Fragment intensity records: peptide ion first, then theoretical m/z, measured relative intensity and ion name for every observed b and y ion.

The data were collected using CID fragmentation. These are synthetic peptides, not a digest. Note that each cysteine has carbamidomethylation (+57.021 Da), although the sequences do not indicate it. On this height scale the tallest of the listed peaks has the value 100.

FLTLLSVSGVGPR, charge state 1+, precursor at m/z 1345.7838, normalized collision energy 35
* 428.262 -> 15 <y4>
* 475.292 -> 8 <b4>
* 485.283 -> 66 <y5>
* 572.315 -> 48 <y6>
* 588.376 -> 20 <b5>
* 671.383 -> 56 <y7>
* 675.408 -> 28 <b6>
* 758.416 -> 74 <y8>
* 774.476 -> 11 <b7>
* 861.508 -> 3 <b8>
* 871.500 -> 71 <y9>
* 918.529 -> 23 <b9>
* 984.584 -> 100 <y10>
* 1017.598 -> 23 <b10>
* 1074.619 -> 20 <b11>
* 1085.631 -> 72 <y11>
* 1171.672 -> 16 <b12>
* 1198.715 -> 25 <y12>

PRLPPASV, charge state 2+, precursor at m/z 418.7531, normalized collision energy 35
* 205.118 -> 39 <y2>
* 232.653 -> 2 <b4++>
* 254.161 -> 15 <b2>
* 281.179 -> 3 <b5++>
* 316.698 -> 10 <b6++>
* 360.214 -> 100 <b7++>
* 367.245 -> 14 <b3>
* 373.208 -> 8 <y4>
* 464.298 -> 8 <b4>
* 470.261 -> 13 <y5>
* 561.351 -> 2 <b5>
* 583.345 -> 13 <y6>
* 632.388 -> 64 <b6>
* 719.420 -> 37 <b7>

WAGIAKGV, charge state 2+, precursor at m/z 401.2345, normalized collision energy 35
* 175.108 -> 3 <y2>
* 187.624 -> 2 <y4++>
* 258.124 -> 46 <b2>
* 303.203 -> 2 <y3>
* 315.145 -> 7 <b3>
* 374.240 -> 19 <y4>
* 428.229 -> 8 <b4>
* 487.324 -> 6 <y5>
* 499.266 -> 1 <b5>
* 544.345 -> 100 <y6>
* 615.382 -> 13 <y7>
* 627.361 -> 3 <b6>
* 684.383 -> 1 <b7>

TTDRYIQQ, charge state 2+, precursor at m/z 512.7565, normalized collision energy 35
* 147.076 -> 8 <y1>
* 203.103 -> 7 <b2>
* 237.619 -> 1 <b4++>
* 275.135 -> 25 <y2>
* 318.130 -> 2 <b3>
* 375.693 -> 3 <b6++>
* 388.219 -> 6 <y3>
* 439.722 -> 17 <b7++>
* 462.233 -> 2 <y7++>
* 474.231 -> 8 <b4>
* 551.282 -> 4 <y4>
* 637.294 -> 9 <b5>
* 707.383 -> 4 <y5>
* 750.378 -> 83 <b6>
* 822.410 -> 17 <y6>
* 878.437 -> 100 <b7>

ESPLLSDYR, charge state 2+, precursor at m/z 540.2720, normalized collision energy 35
* 175.119 -> 2 <y1>
* 217.082 -> 2 <b2>
* 338.182 -> 100 <y2>
* 427.219 -> 3 <b4>
* 432.235 -> 96 <y7++>
* 453.209 -> 20 <y3>
* 475.751 -> 2 <y8++>
* 627.335 -> 2 <b6>
* 653.325 -> 26 <y5>
* 742.362 -> 5 <b7>
* 766.409 -> 2 <y6>
* 863.462 -> 13 <y7>

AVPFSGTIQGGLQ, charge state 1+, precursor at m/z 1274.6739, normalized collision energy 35
* 502.262 -> 3 <y5>
* 615.346 -> 2 <y6>
* 716.394 -> 1 <y7>
* 773.415 -> 7 <y8>
* 860.447 -> 4 <y9>
* 901.478 -> 9 <b9>
* 958.499 -> 13 <b10>
* 1015.521 -> 6 <b11>
* 1104.568 -> 100 <y11>
* 1128.605 -> 35 <b12>